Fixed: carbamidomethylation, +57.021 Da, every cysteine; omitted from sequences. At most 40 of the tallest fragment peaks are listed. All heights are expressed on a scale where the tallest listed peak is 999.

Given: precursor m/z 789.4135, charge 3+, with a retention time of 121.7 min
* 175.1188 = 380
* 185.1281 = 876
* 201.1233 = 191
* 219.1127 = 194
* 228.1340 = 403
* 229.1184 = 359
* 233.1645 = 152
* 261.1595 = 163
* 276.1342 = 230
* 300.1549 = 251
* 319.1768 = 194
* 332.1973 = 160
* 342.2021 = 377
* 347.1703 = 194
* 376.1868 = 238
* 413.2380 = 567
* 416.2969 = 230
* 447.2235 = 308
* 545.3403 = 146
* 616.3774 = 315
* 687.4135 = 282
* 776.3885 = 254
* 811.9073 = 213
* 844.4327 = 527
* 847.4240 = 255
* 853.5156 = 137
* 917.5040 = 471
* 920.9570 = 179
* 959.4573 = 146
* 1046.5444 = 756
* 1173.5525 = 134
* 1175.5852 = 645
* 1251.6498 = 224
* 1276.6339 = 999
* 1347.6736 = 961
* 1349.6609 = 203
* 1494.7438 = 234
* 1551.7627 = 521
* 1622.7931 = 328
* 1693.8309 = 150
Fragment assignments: 175.1188 y1 +R, 416.2969 y3 +IK, 545.3403 y4 +E, 616.3774 y5 +A, 687.4135 y6 +A, 917.5040 y8 +ET, 1046.5444 y9 +E, 1175.5852 y10 +E, 1276.6339 y11 +T, 1347.6736 y12 +A, 1494.7438 y13 +F, 1551.7627 y14 +G, 776.3885 y14++, 1622.7931 y15 +A, 811.9073 y15++, 1693.8309 y16 +A, 847.4240 y16++, 920.9570 y17++ +F, 185.1281 b2 +AI, 413.2380 b4 +LD, 201.1233 internal LD-CO, 219.1127 internal FA, 229.1184 internal LD, 233.1645 internal LF-CO, 261.1595 internal LF, 276.1342 internal AGF, 332.1973 internal LFA, 342.2021 internal ILD, 347.1703 internal FAAG, 376.1868 internal DLF, 447.2235 internal DLFA
Interpretation: AILDLFAAGFATEEETAAEIKR, 0.99
Calculated mass: 2365.2165 Da | Explained intensity: 84% | Bonds covered: 17 of 21 | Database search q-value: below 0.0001 | Species: Streptococcus mutans | Residues whose order the peaks leave open: A1-I2, L3-D4, E15-T16, I20-K21

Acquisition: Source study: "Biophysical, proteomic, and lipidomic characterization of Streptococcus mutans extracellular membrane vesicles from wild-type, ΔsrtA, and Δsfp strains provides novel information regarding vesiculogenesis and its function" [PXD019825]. Origin (species): Streptococcus mutans serotype C. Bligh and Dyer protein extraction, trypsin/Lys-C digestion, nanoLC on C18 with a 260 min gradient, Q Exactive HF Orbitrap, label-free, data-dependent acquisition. Experimental condition: material: cytoplasmic membrane; medium: Terleckyj defined medium; genotype: wild type. The digestion used trypsin. The spectra were recorded on Q Exactive HF.